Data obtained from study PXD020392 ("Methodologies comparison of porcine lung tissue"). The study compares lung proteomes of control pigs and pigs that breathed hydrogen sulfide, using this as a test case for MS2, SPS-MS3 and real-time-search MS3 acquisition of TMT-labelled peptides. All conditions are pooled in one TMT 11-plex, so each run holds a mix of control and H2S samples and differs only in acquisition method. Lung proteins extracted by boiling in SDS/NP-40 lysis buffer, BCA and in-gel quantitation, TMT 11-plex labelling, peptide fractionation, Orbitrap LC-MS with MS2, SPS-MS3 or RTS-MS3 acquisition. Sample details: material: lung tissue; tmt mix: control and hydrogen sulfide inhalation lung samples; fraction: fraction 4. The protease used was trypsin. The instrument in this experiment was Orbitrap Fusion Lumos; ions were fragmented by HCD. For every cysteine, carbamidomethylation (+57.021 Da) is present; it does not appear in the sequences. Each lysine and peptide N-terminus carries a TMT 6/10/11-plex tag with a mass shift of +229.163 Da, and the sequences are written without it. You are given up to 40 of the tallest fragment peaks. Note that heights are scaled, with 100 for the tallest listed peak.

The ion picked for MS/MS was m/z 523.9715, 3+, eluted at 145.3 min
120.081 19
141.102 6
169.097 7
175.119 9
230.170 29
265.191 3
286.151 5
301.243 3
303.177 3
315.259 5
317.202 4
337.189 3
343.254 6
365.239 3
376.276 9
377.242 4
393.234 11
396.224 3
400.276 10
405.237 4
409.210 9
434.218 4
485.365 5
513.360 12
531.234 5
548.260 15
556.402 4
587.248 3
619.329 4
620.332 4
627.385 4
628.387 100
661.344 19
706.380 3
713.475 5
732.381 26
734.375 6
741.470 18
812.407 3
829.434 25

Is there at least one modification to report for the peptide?
Modifications to report: none.

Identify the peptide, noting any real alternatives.
IGLDLPALNMQR
Estimated confidence: very strong, 99%
Lower-ranked matches: none found

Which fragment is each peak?
141.102 (internal PA-CO), 169.097 (internal PA), 175.119 (y1), 230.170 (whole tag), 286.151 (y2-NH3), 303.177 (y2), 315.259 (a1), 343.254 (b1), 396.224 (internal PALN), 400.276 (b2), 434.218 (y3), 485.365 (a3), 513.360 (b3), 531.234 (y4-NH3), 548.260 (y4), 628.387 (b4), 661.344 (y5), 713.475 (a5), 732.381 (y6), 741.470 (b5), 812.407 (y7-NH3), 829.434 (y7)

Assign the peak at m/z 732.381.
Peak m/z 732.381 -> y6: the last 6 residues (ALNMQR), charge 1+.

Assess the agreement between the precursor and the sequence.
Theory gives m/z 523.9710; the error is then +1.0 ppm.

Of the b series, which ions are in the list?
b1, b2, b3, b4 and b5.

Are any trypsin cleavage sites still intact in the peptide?
Zero missed sites.